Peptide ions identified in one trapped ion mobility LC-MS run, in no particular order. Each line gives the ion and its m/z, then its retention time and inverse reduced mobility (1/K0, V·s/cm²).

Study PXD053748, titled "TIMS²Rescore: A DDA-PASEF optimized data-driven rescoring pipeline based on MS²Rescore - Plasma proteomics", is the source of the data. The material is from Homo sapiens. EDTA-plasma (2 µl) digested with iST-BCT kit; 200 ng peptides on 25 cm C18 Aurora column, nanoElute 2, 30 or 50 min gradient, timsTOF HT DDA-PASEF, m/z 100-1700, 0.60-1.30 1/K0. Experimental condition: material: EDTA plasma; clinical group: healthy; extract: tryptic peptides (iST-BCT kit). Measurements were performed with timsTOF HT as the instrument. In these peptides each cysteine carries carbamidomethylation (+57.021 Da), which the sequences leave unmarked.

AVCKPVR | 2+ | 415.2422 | 5.7 min | 0.791
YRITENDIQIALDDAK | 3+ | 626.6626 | 48.0 min | 0.877
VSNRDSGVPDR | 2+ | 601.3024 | 6.5 min | 0.895
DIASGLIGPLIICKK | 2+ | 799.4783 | 51.3 min | 1.114
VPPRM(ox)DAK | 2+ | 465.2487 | 2.2 min | 0.804
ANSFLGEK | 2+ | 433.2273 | 21.6 min | 0.788
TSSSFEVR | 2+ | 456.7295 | 16.7 min | 0.791
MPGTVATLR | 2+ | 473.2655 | 35.2 min | 0.812
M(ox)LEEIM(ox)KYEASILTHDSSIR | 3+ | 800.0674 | 48.2 min | 1.049
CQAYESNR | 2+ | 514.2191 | 5.8 min | 0.848
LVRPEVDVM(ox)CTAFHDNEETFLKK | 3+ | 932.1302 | 45.7 min | 1.089
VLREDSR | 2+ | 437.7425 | 5.3 min | 0.802
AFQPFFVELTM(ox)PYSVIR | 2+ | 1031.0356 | 52.3 min | 1.203
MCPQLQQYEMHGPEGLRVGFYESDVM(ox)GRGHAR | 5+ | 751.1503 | 46.7 min | 0.979
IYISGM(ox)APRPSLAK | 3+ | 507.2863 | 34.9 min | 0.863
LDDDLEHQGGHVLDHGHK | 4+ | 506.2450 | 20.9 min | 0.798
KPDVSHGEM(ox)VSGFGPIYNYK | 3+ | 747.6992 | 41.8 min | 0.917
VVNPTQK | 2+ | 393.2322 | 7.1 min | 0.761
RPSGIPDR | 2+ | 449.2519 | 8.4 min | 0.787
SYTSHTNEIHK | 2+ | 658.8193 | 6.5 min | 0.943
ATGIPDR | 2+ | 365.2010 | 10.4 min | 0.729
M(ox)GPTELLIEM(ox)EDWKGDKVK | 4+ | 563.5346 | 46.2 min | 0.805
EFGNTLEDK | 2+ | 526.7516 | 22.2 min | 0.846
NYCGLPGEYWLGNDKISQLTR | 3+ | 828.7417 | 50.7 min | 0.973
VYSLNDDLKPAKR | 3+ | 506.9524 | 26.1 min | 0.812
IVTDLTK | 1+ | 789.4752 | 22.9 min | 1.138
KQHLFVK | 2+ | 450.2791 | 9.3 min | 0.803
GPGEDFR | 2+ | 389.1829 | 11.8 min | 0.747
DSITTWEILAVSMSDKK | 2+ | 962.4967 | 51.6 min | 1.242
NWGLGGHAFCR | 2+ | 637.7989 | 38.4 min | 0.987
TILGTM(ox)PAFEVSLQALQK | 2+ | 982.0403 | 51.5 min | 1.211
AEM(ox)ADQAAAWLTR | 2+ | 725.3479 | 44.8 min | 0.997
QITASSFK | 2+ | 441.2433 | 21.4 min | 0.823
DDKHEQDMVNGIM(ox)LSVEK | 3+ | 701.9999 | 44.3 min | 0.885
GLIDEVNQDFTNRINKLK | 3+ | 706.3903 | 49.8 min | 0.955
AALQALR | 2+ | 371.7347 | 20.5 min | 0.739
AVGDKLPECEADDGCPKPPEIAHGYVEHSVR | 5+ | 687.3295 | 38.0 min | 0.946
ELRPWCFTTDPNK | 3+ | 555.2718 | 46.2 min | 0.813
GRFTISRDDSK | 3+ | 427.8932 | 11.5 min | 0.758
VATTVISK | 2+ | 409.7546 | 15.4 min | 0.771
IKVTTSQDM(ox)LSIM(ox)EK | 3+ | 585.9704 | 33.6 min | 0.841
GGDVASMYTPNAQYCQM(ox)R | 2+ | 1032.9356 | 36.5 min | 1.139
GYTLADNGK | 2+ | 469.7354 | 14.6 min | 0.812
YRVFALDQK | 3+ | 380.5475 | 34.3 min | 0.725
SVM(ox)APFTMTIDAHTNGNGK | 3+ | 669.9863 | 46.0 min | 0.916
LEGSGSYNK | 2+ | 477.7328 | 6.7 min | 0.807
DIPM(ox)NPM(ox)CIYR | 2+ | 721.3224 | 38.2 min | 0.967
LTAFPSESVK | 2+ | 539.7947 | 34.3 min | 0.876
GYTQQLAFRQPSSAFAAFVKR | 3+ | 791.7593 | 48.8 min | 1.056
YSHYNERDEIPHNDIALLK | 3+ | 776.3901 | 39.4 min | 0.940
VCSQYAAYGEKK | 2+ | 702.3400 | 12.5 min | 1.010
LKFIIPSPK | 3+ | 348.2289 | 46.7 min | 0.725
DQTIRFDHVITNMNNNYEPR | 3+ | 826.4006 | 46.7 min | 0.931
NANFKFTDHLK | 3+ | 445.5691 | 29.4 min | 0.744
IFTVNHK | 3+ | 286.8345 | 13.6 min | 0.651
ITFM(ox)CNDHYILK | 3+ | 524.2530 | 42.8 min | 0.807
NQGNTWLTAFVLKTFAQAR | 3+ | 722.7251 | 52.1 min | 1.005
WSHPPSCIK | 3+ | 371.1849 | 18.1 min | 0.753